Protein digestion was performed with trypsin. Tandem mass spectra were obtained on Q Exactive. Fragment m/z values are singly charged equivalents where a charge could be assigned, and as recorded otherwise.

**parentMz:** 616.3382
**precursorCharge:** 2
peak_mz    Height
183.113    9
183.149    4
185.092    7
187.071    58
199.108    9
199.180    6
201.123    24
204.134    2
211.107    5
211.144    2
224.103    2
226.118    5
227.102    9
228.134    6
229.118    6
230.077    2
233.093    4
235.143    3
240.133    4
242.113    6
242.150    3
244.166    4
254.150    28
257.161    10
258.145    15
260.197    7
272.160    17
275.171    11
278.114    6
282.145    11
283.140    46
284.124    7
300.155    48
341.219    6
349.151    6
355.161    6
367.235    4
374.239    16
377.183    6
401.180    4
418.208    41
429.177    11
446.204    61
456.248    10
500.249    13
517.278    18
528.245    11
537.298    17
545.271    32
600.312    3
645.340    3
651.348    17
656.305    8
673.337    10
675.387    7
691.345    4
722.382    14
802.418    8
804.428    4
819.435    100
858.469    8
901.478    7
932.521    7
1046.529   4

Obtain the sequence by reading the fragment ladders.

The 2+ precursor at m/z 616.3382 corresponds to a neutral mass of 1230.662 Da.

Take water plus a proton (19.018) as the start and read the y series from the C-terminus:
y2 275.171: +256.153 = maybe K + Q; order not shown
y3 374.239: +99.068 = V
y4 537.298: +163.059 = Y
y5 651.348: +114.050 = N
y6 722.382: +71.034 = A
y7 819.435: +97.053 = P
y8 932.521: +113.086 = L/I
Step from the last y ion to MH+: 299.15 = maybe L/I + W; order not shown

Start at 1.007 (a proton) and follow the b series from the N-terminus:
b? 187.071: +186.064 = maybe W, or A + D, or E + G; order not shown
b? 300.155: +113.084 = L/I

The steps fix <gap 186.064>LLPANYV<gap 256.153>, where a mass stands for residues that they leave open. L is written for L/I.

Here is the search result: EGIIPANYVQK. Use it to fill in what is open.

186.064 = EG (calculated 186.064)
256.153 = QK (calculated 256.154)
Calculated mass 1230.661 Da; observed 1230.662 Da.

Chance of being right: 99%
Peaks accounted for: 275.171 (y_2+), 374.239 (y_3+), 537.298 (y_4+), 651.348 (y_5+), 722.382 (y_6+), 819.435 (y_7+), 932.521 (y_8+), 187.071 (b_2+), 300.155 (b_3+), 257.161 (y_2-H2O+), 258.145 (y_2-NH3+), 282.145 (b_3-H2O+), 272.160 (a_3+), 283.140 (internal PAN), 349.151 (internal ANY), 377.183 (internal NYV), 446.204 (internal PANY), 545.271 (internal PANYV)